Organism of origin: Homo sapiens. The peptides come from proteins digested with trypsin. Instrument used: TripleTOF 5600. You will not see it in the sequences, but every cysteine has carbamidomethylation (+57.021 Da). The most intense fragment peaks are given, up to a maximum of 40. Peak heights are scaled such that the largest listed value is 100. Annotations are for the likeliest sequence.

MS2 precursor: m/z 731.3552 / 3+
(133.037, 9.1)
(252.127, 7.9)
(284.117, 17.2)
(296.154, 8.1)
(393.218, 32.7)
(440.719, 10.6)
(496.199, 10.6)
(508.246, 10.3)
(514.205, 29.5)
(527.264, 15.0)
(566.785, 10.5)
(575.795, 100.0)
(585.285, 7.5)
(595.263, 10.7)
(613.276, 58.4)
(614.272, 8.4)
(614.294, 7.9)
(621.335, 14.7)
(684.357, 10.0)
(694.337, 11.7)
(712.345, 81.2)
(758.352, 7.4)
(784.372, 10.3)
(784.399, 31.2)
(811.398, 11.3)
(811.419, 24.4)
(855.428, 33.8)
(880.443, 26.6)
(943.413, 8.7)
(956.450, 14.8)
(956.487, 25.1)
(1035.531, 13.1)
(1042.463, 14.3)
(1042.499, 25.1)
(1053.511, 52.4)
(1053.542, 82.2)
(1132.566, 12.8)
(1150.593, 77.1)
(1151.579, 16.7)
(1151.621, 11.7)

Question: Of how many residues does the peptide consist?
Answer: 20 residues.

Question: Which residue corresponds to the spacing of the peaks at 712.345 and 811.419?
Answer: The gap amounts to 99.074; the matching residue is valine (V) at residue mass 99.068.

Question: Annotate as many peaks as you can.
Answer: y3 (393.218); y4 (508.246); y9²⁺ (527.264); y10-H2O²⁺ (566.785); y10²⁺ (575.795); a6 (585.285); b6-H2O (595.263); b6 (613.276); y5 (621.335); a7 (684.357); b7-H2O (694.337); b7 (712.345); y6 (784.399); b8 (811.419); y7 (855.428); y8 (956.487); y9-H2O (1035.531); b10 (1042.499); y9 (1053.542); y10-H2O (1132.566); y10 (1150.593)

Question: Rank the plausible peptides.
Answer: VPADTEVVCAPPTAYIDFAR (0.99)

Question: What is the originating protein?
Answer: Triosephosphate isomerase (TPI1, P60174), residues 34 to 53.

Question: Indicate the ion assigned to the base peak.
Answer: At m/z 575.795: y10²⁺, corresponding to the last 10 residues (PPTAYIDFAR), charge 2+.